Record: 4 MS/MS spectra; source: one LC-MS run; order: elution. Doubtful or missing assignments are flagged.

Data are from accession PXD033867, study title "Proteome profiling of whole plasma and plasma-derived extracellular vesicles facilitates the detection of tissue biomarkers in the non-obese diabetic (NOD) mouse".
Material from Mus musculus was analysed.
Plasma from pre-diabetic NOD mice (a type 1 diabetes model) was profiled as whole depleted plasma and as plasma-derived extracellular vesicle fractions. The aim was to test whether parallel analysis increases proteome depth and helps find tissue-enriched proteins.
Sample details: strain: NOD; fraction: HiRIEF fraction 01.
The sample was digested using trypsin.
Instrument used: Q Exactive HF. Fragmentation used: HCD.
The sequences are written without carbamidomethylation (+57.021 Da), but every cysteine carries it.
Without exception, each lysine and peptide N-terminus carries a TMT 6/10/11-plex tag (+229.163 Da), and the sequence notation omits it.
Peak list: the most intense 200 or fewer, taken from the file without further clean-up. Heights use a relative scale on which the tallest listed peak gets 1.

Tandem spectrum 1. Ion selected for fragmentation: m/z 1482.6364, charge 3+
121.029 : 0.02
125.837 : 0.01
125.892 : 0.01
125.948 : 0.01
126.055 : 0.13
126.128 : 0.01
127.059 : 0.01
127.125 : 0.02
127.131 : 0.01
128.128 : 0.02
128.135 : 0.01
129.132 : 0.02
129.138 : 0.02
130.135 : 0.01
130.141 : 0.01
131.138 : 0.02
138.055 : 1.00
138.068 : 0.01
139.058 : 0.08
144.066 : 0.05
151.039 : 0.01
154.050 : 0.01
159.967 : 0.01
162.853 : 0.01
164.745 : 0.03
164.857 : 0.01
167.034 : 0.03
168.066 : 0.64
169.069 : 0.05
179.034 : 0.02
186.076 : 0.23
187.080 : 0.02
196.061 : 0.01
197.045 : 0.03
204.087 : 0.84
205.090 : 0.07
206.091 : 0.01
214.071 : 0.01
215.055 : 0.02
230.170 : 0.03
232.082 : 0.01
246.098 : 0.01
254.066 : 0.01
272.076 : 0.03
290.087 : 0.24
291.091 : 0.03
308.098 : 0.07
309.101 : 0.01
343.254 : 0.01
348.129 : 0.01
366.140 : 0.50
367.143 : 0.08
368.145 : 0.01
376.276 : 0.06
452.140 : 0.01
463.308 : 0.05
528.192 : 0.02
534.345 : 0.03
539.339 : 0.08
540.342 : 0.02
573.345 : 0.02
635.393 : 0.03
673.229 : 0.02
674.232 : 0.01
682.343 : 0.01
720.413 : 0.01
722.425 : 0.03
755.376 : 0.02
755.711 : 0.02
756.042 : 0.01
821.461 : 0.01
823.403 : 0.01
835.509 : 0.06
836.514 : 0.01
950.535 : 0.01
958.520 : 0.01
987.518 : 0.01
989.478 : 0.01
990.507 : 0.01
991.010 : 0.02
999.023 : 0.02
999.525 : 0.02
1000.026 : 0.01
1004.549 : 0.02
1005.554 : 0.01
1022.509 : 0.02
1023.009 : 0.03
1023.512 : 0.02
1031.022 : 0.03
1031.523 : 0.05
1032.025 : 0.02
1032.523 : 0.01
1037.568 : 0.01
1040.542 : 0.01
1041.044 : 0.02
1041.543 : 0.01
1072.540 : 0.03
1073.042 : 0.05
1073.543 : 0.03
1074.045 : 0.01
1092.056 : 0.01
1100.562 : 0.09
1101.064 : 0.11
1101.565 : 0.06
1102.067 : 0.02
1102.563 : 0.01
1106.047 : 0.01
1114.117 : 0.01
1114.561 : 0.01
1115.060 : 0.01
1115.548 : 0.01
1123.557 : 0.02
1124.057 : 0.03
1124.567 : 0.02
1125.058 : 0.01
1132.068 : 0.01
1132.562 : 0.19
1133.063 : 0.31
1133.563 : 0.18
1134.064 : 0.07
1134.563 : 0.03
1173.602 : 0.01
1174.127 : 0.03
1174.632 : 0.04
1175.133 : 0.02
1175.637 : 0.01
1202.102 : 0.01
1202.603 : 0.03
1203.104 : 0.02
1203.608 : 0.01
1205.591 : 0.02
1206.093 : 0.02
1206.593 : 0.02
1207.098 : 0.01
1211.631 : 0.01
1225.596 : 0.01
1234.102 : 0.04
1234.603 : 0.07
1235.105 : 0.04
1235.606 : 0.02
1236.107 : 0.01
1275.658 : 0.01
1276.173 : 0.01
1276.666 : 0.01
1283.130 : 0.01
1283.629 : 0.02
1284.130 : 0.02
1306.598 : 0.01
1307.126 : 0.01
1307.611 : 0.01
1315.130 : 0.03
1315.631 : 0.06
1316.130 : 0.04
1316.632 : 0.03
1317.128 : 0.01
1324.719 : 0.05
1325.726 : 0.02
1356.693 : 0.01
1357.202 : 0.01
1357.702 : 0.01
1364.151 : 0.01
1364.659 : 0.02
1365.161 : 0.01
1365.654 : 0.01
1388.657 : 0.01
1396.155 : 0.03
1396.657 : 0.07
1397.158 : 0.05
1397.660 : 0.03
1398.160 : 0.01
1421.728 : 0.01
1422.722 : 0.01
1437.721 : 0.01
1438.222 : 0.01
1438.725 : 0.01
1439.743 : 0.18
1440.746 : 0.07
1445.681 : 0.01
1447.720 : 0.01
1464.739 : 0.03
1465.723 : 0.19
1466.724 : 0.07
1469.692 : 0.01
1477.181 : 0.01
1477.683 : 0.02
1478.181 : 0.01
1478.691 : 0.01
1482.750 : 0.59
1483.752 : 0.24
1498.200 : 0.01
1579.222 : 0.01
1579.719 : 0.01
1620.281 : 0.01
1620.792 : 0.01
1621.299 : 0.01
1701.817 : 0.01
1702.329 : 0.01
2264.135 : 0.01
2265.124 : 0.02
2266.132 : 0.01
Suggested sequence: LTEFTHNSTM[Oxidation]DYK carrying about 2385 Da of N-glycan of unsettled composition
Confidence: highly likely
Fragment ions: 126.13 reporter ion, 127.13 reporter ion, 127.13 reporter ion, 128.13 reporter ion, 128.14 reporter ion, 129.13 reporter ion, 129.14 reporter ion, 130.14 reporter ion, 130.14 reporter ion, 131.14 reporter ion, 138.06 HexNAc fragment oxonium, 139.06 HexNAc fragment oxonium+i, 144.07 HexNAc fragment oxonium, 168.07 HexNAc-2H2O oxonium, 169.07 HexNAc-2H2O oxonium+i, 186.08 HexNAc-H2O oxonium, 187.08 HexNAc-H2O oxonium+i, 204.09 HexNAc oxonium, 205.09 HexNAc oxonium+i, 206.09 HexNAc oxonium+2i, 230.17 intact tag, 366.14 HexHexNAc oxonium, 367.14 HexHexNAc oxonium+i, 368.15 HexHexNAc oxonium+2i, 376.28 y1, 528.19 Hex2HexNAc oxonium, 539.34 y2, 540.34 y2+i, 573.35 b3, 720.41 b4, 755.38 Y1(3+), 755.71 Y1(3+)+i, 756.04 Y1(3+)+2i, 821.46 b5, 1031.02 Y0(2+), 1031.52 Y0(2+)+i, 1032.03 Y0(2+)+2i, 1032.52 Y0(2+)+3i, 1132.56 Y1(2+), 1133.06 Y1(2+)+i, 1133.56 Y1(2+)+2i, 1134.06 Y1(2+)+3i, 1205.59 Y1+Fuc(2+), 1206.09 Y1+Fuc(2+)+i, 1206.59 Y1+Fuc(2+)+2i, 1207.10 Y1+Fuc(2+)+3i, 1234.10 Y2(2+), 1234.60 Y2(2+)+i, 1235.11 Y2(2+)+2i, 1235.61 Y2(2+)+3i, 1315.13 Y3(2+), 1315.63 Y3(2+)+i, 1316.13 Y3(2+)+2i, 1316.63 Y3(2+)+3i, 1396.16 Y4(2+), 1396.66 Y4(2+)+i, 1397.16 Y4(2+)+2i, 1397.66 Y4(2+)+3i, 1477.18 Y5(2+), 1477.68 Y5(2+)+i, 1478.18 Y5(2+)+2i, 1478.69 Y5(2+)+3i

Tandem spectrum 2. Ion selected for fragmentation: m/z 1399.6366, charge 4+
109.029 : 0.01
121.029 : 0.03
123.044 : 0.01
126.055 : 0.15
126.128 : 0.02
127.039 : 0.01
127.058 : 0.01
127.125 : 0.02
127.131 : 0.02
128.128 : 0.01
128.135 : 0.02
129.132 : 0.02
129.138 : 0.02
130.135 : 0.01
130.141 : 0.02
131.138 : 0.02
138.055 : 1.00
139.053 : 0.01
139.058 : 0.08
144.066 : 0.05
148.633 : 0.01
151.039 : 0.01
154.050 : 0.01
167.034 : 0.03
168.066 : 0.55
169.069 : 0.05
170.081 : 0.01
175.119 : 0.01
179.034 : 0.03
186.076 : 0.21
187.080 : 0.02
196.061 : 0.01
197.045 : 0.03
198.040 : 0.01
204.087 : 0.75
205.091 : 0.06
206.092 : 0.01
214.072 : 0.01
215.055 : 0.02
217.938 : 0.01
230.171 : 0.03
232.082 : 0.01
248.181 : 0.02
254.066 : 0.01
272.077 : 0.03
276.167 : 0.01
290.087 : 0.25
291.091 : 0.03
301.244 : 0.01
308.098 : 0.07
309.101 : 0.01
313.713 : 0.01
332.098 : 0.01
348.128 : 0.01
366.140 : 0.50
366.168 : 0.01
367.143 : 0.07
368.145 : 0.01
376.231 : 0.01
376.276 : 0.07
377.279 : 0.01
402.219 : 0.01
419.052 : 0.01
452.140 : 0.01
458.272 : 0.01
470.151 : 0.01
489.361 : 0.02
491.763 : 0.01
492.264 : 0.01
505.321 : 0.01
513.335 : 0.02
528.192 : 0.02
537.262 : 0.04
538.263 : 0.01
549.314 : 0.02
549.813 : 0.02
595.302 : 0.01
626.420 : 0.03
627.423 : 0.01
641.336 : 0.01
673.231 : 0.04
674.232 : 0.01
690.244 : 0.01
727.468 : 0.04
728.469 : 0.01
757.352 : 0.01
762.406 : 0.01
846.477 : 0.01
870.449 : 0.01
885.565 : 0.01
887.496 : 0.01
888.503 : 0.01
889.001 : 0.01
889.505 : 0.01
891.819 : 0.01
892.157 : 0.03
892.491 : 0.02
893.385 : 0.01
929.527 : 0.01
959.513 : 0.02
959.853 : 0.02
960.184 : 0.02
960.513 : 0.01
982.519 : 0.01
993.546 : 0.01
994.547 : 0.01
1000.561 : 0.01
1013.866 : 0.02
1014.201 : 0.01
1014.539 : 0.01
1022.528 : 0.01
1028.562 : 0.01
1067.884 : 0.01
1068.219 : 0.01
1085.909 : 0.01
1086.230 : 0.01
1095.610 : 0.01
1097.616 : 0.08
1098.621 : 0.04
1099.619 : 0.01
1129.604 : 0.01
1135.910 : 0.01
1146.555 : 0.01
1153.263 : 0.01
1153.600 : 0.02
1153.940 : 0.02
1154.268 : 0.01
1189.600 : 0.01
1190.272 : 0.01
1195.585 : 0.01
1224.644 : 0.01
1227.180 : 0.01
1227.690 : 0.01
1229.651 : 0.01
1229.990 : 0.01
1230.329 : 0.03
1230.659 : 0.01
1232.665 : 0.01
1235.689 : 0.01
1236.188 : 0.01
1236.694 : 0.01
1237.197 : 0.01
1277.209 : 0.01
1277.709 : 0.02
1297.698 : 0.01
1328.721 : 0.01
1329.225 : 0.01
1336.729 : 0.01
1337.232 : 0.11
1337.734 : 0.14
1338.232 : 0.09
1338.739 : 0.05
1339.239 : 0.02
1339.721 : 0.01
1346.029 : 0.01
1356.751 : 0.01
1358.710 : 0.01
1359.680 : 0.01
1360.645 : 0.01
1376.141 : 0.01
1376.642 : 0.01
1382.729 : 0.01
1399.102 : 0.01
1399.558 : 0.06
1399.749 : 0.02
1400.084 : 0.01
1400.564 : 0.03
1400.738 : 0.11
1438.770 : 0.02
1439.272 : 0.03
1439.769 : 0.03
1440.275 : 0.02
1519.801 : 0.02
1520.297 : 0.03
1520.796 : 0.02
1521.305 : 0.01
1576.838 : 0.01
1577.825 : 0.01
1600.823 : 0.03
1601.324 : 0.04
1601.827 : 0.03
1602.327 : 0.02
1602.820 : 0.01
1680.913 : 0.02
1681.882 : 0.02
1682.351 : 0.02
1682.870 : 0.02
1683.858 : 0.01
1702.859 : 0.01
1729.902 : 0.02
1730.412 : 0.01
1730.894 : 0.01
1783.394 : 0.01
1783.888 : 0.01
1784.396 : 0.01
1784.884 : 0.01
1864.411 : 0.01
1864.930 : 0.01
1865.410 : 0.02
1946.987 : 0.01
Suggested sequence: VNLSFPSAQSLPASDTHLK plus an N-glycan near 3123 Da; its composition is open, taking the precursor as the M+2 isotope peak
Confidence: highly likely
Fragment ions: 126.13 reporter ion, 127.13 reporter ion, 127.13 reporter ion, 128.13 reporter ion, 128.14 reporter ion, 129.13 reporter ion, 129.14 reporter ion, 130.14 reporter ion, 130.14 reporter ion, 131.14 reporter ion, 138.06 HexNAc fragment oxonium, 139.06 HexNAc fragment oxonium+i, 144.07 HexNAc fragment oxonium, 168.07 HexNAc-2H2O oxonium, 169.07 HexNAc-2H2O oxonium+i, 186.08 HexNAc-H2O oxonium, 187.08 HexNAc-H2O oxonium+i, 204.09 HexNAc oxonium, 205.09 HexNAc oxonium+i, 206.09 HexNAc oxonium+2i, 230.17 intact tag, 366.14 HexHexNAc oxonium, 367.14 HexHexNAc oxonium+i, 368.15 HexHexNAc oxonium+2i, 376.28 y1, 377.28 y1+i, 489.36 y2, 528.19 Hex2HexNAc oxonium, 549.31 y8(2+), 549.81 y8(2+)+i, 626.42 y3, 627.42 y3+i, 727.47 y4, 728.47 y4+i, 891.82 Y1(3+), 892.16 Y1(3+)+i, 892.49 Y1(3+)+2i, 959.51 Y2(3+), 959.85 Y2(3+)+i, 960.18 Y2(3+)+2i, 960.51 Y2(3+)+3i, 1097.62 y8, 1098.62 y8+i, 1099.62 y8+2i, 1235.69 Y0(2+), 1236.19 Y0(2+)+i, 1236.69 Y0(2+)+2i, 1237.20 Y0(2+)+3i, 1337.23 Y1(2+), 1337.73 Y1(2+)+i, 1338.23 Y1(2+)+2i, 1338.74 Y1(2+)+3i, 1438.77 Y2(2+), 1439.27 Y2(2+)+i, 1439.77 Y2(2+)+2i, 1440.28 Y2(2+)+3i, 1519.80 Y3(2+), 1520.30 Y3(2+)+i, 1520.80 Y3(2+)+2i, 1521.31 Y3(2+)+3i, 1600.82 Y4(2+), 1601.32 Y4(2+)+i, 1601.83 Y4(2+)+2i, 1602.33 Y4(2+)+3i, 1680.91 y14

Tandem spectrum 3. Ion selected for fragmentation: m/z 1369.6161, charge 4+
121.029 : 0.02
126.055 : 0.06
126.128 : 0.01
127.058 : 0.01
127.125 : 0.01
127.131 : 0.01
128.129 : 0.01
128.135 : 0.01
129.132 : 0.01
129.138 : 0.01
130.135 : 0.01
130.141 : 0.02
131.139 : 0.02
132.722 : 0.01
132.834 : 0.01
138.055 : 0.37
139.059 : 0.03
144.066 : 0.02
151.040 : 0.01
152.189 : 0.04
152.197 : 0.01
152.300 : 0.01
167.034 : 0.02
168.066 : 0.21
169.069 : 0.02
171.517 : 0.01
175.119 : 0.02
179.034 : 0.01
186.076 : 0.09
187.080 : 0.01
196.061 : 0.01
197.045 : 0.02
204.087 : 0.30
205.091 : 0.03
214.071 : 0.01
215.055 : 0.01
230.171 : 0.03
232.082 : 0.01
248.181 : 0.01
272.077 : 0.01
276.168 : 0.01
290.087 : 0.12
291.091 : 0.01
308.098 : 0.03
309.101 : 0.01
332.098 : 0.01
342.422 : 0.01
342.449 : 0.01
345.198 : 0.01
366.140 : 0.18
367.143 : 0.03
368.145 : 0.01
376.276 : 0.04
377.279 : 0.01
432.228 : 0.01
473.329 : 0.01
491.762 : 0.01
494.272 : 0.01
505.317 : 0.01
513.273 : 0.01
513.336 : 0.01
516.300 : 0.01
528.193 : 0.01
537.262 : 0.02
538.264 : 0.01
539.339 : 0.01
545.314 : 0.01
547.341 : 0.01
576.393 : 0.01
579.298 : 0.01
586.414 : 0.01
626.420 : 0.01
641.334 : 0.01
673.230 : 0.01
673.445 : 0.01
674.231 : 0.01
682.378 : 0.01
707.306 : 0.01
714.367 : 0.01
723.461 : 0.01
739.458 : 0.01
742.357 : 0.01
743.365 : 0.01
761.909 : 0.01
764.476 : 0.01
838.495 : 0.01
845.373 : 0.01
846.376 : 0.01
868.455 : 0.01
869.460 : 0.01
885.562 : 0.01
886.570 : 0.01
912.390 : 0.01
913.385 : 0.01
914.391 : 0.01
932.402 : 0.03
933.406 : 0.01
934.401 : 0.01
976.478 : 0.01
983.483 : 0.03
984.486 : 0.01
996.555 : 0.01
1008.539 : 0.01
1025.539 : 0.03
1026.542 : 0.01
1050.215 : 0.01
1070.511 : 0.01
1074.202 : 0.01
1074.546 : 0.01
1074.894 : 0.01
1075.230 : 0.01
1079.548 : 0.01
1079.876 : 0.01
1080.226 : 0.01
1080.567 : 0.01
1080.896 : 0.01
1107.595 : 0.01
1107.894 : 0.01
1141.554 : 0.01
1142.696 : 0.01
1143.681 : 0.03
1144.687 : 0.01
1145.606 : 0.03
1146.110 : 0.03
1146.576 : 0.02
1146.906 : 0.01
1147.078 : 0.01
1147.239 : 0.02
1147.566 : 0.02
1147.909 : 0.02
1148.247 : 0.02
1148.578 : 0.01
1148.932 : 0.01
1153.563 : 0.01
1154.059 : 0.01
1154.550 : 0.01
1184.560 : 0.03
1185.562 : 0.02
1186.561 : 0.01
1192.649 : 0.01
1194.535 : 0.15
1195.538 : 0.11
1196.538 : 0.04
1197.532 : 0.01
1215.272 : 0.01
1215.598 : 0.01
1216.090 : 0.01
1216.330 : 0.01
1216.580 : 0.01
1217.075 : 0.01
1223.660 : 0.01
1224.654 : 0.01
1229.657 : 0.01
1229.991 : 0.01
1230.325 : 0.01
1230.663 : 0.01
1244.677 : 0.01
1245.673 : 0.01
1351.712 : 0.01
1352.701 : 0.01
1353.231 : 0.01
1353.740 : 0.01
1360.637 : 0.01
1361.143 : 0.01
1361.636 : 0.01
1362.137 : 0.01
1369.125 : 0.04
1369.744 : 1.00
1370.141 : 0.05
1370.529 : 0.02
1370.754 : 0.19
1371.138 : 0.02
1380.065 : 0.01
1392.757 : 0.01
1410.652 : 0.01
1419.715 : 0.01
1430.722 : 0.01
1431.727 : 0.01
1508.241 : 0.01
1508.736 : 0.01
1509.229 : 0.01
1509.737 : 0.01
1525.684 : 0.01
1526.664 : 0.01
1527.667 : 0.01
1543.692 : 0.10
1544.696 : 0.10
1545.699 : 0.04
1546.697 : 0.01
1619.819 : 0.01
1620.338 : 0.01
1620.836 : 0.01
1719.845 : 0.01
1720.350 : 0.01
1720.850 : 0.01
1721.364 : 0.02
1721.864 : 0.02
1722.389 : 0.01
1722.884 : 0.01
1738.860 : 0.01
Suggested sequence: no peptide assigned

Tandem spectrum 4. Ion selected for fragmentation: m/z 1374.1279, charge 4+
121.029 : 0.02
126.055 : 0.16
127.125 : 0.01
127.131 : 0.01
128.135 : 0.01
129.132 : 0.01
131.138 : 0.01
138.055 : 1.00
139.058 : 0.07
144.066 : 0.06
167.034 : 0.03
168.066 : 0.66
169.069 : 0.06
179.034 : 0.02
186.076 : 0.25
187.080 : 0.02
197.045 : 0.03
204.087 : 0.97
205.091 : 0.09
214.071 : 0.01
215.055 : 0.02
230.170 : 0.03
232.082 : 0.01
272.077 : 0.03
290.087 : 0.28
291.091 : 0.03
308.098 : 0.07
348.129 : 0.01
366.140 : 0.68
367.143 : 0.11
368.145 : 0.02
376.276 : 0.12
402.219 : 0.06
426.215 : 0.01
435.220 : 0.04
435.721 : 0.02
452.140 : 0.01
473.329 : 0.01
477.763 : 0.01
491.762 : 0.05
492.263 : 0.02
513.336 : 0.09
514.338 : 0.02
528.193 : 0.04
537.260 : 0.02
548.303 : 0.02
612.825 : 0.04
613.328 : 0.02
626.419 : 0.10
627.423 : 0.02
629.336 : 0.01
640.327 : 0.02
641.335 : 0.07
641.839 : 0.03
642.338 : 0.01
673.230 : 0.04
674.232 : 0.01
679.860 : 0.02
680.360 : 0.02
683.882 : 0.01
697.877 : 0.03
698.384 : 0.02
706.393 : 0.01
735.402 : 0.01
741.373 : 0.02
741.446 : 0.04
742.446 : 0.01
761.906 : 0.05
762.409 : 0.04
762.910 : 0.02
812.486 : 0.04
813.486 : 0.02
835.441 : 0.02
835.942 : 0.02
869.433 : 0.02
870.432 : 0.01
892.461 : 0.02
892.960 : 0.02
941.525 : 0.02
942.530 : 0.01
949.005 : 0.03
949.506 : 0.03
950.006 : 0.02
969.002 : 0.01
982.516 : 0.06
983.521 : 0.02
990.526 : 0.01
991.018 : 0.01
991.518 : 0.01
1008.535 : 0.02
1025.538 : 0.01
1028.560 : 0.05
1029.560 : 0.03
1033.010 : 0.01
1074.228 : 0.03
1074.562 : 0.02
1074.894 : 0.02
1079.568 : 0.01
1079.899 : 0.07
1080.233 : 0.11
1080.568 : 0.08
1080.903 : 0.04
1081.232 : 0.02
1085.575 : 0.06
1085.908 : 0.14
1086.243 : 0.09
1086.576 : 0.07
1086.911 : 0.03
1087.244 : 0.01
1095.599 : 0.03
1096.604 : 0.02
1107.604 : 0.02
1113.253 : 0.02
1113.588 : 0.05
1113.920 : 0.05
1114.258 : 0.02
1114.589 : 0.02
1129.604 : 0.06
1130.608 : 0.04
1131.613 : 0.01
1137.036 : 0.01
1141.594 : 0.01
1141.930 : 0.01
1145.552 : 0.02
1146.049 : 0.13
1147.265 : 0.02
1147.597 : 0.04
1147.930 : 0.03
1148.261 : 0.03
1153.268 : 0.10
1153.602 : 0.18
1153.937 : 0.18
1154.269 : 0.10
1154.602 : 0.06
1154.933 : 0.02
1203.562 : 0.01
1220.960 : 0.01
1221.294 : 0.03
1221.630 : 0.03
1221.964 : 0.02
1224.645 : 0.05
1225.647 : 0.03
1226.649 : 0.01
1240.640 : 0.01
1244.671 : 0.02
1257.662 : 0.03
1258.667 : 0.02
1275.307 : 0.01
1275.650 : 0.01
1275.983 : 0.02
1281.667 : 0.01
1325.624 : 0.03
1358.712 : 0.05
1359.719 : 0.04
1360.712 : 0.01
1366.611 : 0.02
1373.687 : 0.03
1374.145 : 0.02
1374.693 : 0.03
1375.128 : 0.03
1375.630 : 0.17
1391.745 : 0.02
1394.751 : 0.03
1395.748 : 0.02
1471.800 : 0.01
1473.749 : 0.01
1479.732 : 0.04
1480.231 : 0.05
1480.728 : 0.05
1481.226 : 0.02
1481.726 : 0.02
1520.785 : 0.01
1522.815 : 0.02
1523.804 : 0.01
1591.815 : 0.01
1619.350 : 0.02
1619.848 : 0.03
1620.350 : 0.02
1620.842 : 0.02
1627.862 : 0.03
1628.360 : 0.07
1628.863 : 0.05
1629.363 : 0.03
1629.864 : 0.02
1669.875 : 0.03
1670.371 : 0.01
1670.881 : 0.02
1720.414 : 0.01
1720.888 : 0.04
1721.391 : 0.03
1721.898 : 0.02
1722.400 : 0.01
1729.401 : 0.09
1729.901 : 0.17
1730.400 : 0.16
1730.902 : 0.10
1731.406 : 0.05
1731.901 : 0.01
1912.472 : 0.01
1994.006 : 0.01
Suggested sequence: GDTHTQILEGLQFN[Glycan:HexNAc4Hex5NeuGc2]LTQTSEADIHK selected as M+2
Confidence: highly likely
Fragment ions: 127.13 reporter ion, 127.13 reporter ion, 128.14 reporter ion, 129.13 reporter ion, 131.14 reporter ion, 138.06 HexNAc fragment oxonium, 139.06 HexNAc fragment oxonium+i, 144.07 HexNAc fragment oxonium, 168.07 HexNAc-2H2O oxonium, 169.07 HexNAc-2H2O oxonium+i, 186.08 HexNAc-H2O oxonium, 187.08 HexNAc-H2O oxonium+i, 204.09 HexNAc oxonium, 205.09 HexNAc oxonium+i, 230.17 intact tag, 290.09 NeuGc-H2O oxonium, 291.09 NeuGc-H2O oxonium+i, 308.10 NeuGc oxonium, 366.14 HexHexNAc oxonium, 367.14 HexHexNAc oxonium+i, 368.15 HexHexNAc oxonium+2i, 376.28 y1, 402.22 b2, 426.22 b6-H2O(2+), 435.22 b6(2+), 435.72 b6(2+)+i, 491.76 b7(2+), 492.26 b7(2+)+i, 513.34 y2, 514.34 y2+i, 528.19 Hex2HexNAc oxonium, 548.30 b8(2+), 612.83 b9(2+), 613.33 b9(2+)+i, 626.42 y3, 627.42 y3+i, 629.34 y9(2+), 640.33 b4, 641.34 b10(2+), 641.84 b10(2+)+i, 642.34 b10(2+)+2i, 679.86 y10(2+), 680.36 y10(2+)+i, 697.88 b11(2+), 698.38 b11(2+)+i, 741.37 b5, 741.45 y4, 742.45 y4+i, 761.91 b12(2+), 762.41 b12(2+)+i, 762.91 b12(2+)+2i, 812.49 y5, 813.49 y5+i, 835.44 b13(2+), 835.94 b13(2+)+i, 869.43 b6, 870.43 b6+i, 892.46 b14(2+), 892.96 b14(2+)+i, 941.53 y6, 942.53 y6+i, 949.01 b15(2+), 949.51 b15(2+)+i, 950.01 b15(2+)+2i, 982.52 b7, 983.52 b7+i, 990.53 b16-H2O(2+), 1028.56 y7, 1029.56 y7+i, 1085.58 Y0(3+), 1085.91 Y0(3+)+i, 1086.24 Y0(3+)+2i, 1086.58 Y0(3+)+3i, 1095.60 b8, 1096.60 b8+i, 1129.60 y8, 1130.61 y8+i, 1131.61 y8+2i, 1153.27 Y1(3+), 1153.60 Y1(3+)+i, 1153.94 Y1(3+)+2i, 1154.27 Y1(3+)+3i, 1220.96 Y2(3+), 1221.29 Y2(3+)+i, 1221.63 Y2(3+)+2i, 1221.96 Y2(3+)+3i, 1224.65 b9, 1225.65 b9+i, 1226.65 b9+2i, 1240.64 y9-NH3, 1257.66 y9, 1258.67 y9+i, 1281.67 b10, 1358.71 y10, 1359.72 y10+i, 1360.71 y10+2i, 1394.75 b11, 1395.75 b11+i, 1471.80 y11, 1522.82 b12, 1627.86 Y0(2+), 1628.36 Y0(2+)+i, 1628.86 Y0(2+)+2i, 1629.36 Y0(2+)+3i, 1669.88 b13, 1670.88 b13+i, 1729.40 Y1(2+), 1729.90 Y1(2+)+i, 1730.40 Y1(2+)+2i, 1730.90 Y1(2+)+3i